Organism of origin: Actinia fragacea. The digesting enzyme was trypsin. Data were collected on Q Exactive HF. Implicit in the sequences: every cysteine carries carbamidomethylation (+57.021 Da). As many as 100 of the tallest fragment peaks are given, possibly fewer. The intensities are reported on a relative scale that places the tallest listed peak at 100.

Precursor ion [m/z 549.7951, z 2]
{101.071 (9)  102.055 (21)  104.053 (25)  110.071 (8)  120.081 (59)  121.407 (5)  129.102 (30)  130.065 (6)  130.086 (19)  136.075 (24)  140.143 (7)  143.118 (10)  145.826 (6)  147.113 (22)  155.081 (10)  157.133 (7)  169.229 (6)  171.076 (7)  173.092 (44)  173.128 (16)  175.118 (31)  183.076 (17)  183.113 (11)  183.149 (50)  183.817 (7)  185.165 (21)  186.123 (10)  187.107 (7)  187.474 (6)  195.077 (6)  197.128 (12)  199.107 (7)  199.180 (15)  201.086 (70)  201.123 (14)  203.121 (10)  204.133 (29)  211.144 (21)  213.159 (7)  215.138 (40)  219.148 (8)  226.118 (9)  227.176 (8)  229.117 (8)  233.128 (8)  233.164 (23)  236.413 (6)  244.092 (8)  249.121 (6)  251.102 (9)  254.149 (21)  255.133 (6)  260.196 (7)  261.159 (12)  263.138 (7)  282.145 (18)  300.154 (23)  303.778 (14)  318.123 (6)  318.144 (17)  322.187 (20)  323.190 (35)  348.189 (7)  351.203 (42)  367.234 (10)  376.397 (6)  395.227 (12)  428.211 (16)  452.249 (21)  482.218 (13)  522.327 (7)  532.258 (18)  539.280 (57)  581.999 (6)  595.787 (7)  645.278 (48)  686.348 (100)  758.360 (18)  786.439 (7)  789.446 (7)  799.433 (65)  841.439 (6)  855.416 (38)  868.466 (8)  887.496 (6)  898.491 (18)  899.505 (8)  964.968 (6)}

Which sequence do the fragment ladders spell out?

From precursor m/z 549.7951 and charge 2+, the neutral mass comes to 1097.576 Da.

y ladder (C-terminus first), start = water + proton (19.018):
y1 147.113: +128.095 = K
y2 204.133: +57.020 = G
y3 351.203: +147.070 = F
y4 452.249: +101.046 = T
y5 539.280: +87.031 = S
y6 686.348: +147.068 = F
y7 799.433: +113.085 = L/I
From the last y ion up to MH+: 299.15 = a mass that would fit L/I + W

The b-ion series, read from the N-terminus, with a start of 1.007 (one proton):
b2 201.086: +200.079 = a mass that would fit A + E
b3 300.154: +99.068 = V

Result: <200.079>VLFSTFGK, incomplete where a mass is shown. I and L are not distinguished.

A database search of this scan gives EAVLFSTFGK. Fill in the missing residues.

Gap 200.079 -> EA (200.080)
Peptide mass: 1097.576 Da (calculated).

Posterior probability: 99%
Peaks accounted for:
  147.11 y1
  204.13 y2
  351.20 y3
  452.25 y4
  539.28 y5
  686.35 y6
  799.43 y7
  201.09 b2
  300.15 b3
  129.10 y1-H2O
  130.09 y1-NH3
  186.12 y2-H2O
  187.11 y2-NH3
  183.08 b2-H2O
  282.15 b3-H2O
  395.23 b4-H2O
  102.06 a1
  173.09 a2
  185.17 int VL-CO
  213.16 int VL
  233.16 int LF-CO
  249.12 int TF
  261.16 int LF
  348.19 int LFS
  120.08 F immonium